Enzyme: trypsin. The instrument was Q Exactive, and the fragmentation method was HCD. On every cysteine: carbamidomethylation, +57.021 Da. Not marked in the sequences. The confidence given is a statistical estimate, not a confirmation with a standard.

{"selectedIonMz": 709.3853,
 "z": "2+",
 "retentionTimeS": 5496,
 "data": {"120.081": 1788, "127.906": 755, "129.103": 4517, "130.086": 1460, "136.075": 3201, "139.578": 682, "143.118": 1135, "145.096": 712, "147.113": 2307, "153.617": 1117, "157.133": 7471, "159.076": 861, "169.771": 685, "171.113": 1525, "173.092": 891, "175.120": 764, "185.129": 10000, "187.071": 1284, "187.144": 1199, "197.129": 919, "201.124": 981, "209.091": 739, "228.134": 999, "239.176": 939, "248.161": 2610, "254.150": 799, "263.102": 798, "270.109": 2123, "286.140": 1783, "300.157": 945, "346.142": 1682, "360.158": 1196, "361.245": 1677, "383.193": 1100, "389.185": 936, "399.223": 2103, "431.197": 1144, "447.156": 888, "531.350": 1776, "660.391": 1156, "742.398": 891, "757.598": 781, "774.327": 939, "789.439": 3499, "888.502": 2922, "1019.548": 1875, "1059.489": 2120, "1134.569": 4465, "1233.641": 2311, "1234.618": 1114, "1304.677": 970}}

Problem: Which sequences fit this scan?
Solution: IAVDMVEEGLITK (prob. 99%)

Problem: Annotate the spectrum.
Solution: 185.129: b2 | 157.133: a2 | 129.103: y1-H2O | 1134.569: y10 | 789.439: y7 | 888.502: y8 | 248.161: y2 | 1233.641: y11 | 147.113: y1 | 399.223: b4 | 1019.548: y9 | 286.140: internal-AVD | 531.350: y5 | 346.142: internal-VDM | 361.245: y3 | 171.113: internal-AV | 130.086: y1-NH3 | 187.071: internal-EG | 360.158: internal-MVE | 660.391: y6 | 143.118: internal-AV-CO | 1304.677: y12 | 300.157: internal-EGL | 159.076: internal-EG-CO

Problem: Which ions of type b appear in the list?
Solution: b2 and b4.

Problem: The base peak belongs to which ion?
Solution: m/z 185.129 = b2; the first 2 residues (IA), charge 1+.

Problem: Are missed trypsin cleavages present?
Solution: None present.

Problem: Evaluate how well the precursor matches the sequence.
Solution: The expected m/z is 709.3840, making the error +1.9 ppm.